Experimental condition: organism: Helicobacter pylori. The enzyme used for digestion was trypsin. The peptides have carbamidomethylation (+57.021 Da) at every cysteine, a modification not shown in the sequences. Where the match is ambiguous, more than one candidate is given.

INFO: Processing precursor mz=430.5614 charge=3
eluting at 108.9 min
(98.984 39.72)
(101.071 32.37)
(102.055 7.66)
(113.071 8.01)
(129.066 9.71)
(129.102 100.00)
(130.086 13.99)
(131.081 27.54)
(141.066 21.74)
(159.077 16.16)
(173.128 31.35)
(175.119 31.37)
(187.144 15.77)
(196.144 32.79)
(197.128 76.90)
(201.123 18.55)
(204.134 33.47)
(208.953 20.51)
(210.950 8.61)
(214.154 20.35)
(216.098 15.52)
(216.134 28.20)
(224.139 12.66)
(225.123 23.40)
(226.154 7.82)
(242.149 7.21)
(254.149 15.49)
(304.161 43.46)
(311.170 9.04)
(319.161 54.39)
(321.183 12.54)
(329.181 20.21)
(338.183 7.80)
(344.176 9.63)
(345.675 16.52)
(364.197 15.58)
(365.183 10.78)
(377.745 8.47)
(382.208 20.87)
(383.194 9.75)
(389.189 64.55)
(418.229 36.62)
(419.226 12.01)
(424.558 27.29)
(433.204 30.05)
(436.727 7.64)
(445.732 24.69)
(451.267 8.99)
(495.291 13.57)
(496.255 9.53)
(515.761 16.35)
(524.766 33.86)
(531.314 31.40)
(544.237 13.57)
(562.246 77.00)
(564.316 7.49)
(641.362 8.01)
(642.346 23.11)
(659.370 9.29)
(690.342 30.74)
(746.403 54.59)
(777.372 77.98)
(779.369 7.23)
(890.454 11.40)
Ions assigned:
a1	101.071
E immonium	102.055
int GT-CO	131.081
int GT-H2O	141.066
int GT	159.077
int IS-CO	173.128
y1	175.119
int IS	201.123
a2	214.154
int SK	216.134
b2-H2O	224.139
b2-NH3	225.123
b2	242.149
y2	304.161
y5 2+	345.675
b4-H2O	382.208
b4-NH3	383.194
y6 2+	389.189
precursor-H2O 3+	424.558
y3	433.204
y7-H2O 2+	436.727
y7 2+	445.732
b5-H2O	495.291
y8 2+	496.255
y9-H2O 2+	515.761
y9 2+	524.766
y4-H2O	544.237
y4	562.246
y5	690.342
y6	777.372
y7	890.454
What it could be:
* QLGTISKEEER (99%)
Modifications: none | Chemical formula: C53H92N16O21 | Calculated mass: 1288.6623 Da | Share of listed intensity explained: 52% | Protein match: Glutamine--fructose-6-phosphate aminotransferase [isomerizing] (glmS, O26060) | Species: Helicobacter pylori | Observed mass: 1288.662 Da | Residues the ladder does not order: Q1-L2